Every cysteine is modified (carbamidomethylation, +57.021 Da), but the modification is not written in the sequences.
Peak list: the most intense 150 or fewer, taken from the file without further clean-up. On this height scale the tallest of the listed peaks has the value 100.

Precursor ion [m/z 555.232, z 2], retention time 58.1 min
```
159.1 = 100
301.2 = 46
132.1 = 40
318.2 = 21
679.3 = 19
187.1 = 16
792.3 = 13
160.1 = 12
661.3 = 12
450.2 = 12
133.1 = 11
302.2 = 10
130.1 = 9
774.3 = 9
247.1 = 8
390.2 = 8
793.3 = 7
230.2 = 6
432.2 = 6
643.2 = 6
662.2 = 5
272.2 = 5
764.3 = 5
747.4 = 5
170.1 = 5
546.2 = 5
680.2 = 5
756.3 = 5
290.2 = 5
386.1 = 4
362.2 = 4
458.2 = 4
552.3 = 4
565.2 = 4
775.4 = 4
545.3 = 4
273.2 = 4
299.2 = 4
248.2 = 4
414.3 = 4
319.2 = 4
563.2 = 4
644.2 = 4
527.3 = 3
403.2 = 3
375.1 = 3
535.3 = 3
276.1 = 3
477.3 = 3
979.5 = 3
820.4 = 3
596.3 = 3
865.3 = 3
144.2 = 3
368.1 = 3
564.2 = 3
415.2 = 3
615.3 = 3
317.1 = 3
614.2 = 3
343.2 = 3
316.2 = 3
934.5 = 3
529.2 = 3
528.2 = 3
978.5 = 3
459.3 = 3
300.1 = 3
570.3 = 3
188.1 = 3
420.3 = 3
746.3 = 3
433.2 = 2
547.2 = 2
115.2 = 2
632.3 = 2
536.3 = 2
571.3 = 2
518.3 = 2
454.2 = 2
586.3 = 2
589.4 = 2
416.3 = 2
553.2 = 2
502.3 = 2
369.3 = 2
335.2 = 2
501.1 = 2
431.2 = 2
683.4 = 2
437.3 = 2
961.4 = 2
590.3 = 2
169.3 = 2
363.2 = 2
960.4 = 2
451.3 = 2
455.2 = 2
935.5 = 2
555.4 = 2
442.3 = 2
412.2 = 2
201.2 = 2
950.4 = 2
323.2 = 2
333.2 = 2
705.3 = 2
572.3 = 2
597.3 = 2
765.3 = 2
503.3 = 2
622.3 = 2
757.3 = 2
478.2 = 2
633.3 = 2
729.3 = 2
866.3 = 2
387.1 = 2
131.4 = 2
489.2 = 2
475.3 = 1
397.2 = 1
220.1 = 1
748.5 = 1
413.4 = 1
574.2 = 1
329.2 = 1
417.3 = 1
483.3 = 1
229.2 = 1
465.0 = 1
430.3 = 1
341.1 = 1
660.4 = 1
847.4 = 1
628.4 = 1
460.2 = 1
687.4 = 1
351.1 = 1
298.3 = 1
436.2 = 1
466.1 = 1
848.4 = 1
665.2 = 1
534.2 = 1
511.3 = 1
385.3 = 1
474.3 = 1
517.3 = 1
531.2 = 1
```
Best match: GGDCSSDIWI, probability 0.99
Mods: only the fixed ones
Chemical formula: C46H68N12O18S
Monoisotopic mass: 1108.4495 Da
Share of listed intensity explained: 44%
Protein: Methanethiol oxidase (SELENBP1, Q13228)
Protein's organism: Homo sapiens
Neutral mass: 1108.449 Da
Residues the ladder does not order: S6-D7
Fragment matches: y1 +I (132.1); y2 +W (318.2); b2 +GG (115.2); b3 +D (230.2); b4 +C (390.2); b5 +S (477.3); b7 +SD (679.3); b8 +I (792.3); b9 +W (978.5); y2-NH3 (301.2); b7-H2O (661.3); b8-H2O (774.3); a4 (362.2); immonium W (159.1); b7-H2O M+1 (662.2); b7 M+1 (680.2); b8-H2O M+1 (775.4); b8 M+1 (793.3)

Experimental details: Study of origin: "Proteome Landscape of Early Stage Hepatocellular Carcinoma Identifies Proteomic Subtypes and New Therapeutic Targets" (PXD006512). organism=Homo sapiens. Enzyme used for proteolysis: trypsin. Acquisition details: instrument Orbitrap Fusion, fragmentation HCD. Fragments were measured at unit resolution, so match them within 0.5 m/z.